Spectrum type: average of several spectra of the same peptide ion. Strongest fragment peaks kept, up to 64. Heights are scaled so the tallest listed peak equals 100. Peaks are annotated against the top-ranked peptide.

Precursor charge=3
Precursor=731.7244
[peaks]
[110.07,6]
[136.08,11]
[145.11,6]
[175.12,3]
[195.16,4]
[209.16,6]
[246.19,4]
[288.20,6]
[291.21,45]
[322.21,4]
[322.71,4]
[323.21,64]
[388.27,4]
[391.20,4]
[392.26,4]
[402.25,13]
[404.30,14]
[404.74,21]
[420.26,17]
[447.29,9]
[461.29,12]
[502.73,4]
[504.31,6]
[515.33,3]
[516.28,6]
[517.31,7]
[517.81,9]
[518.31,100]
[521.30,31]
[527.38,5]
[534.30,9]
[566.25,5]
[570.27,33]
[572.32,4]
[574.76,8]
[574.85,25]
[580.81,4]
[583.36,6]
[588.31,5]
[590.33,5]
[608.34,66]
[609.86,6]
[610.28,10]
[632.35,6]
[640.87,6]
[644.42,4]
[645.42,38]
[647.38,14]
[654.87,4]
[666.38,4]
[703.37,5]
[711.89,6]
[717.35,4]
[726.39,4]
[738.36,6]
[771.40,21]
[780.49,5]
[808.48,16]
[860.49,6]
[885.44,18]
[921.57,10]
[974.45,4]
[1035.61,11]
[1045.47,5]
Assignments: 291.21 is y1 +K[iTRAQ4plex] | 420.26 is y2 +E | 521.30 is y3 +T | 608.34 is y4 +S | 771.40 is y5 +Y | 885.44 is y6 +N | 1045.47 is y7 +C[Carbamidomethyl] | 209.16 is b1^2 +[iTRAQ4plex]-K[iTRAQ4plex] | 645.42 is b3 +LD | 323.21 is b3^2 | 808.48 is b4 +Y | 404.74 is b4^2 | 921.57 is b5 +L | 461.29 is b5^2 | 1035.61 is b6 +N | 518.31 is b6^2 | 574.85 is b7^2 +L | 654.87 is b8^2 +C[Carbamidomethyl] | 711.89 is b9^2 +N | 402.25 is y2-H2O | 590.33 is y4-H2O | 703.37 is b9-NH3^2 | 780.49 is a4 | 391.20 is internal-YLN | 136.08 is Imm-Y | 145.11 is tag ion
Assignment: [iTRAQ4plex]-K[iTRAQ4plex]LDYLNLC[Carbamidomethyl]NYSTEK[iTRAQ4plex], near certain, 99%
Chemical formula: C89[13C]9H157N22[15N]3O29S | Theoretical neutral mass: 2192.1513 Da | Matched intensity: 69% | Stretches of unproven order: L2-D3

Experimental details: Sample origin: Plasmodium falciparum. Fragmented by HCD.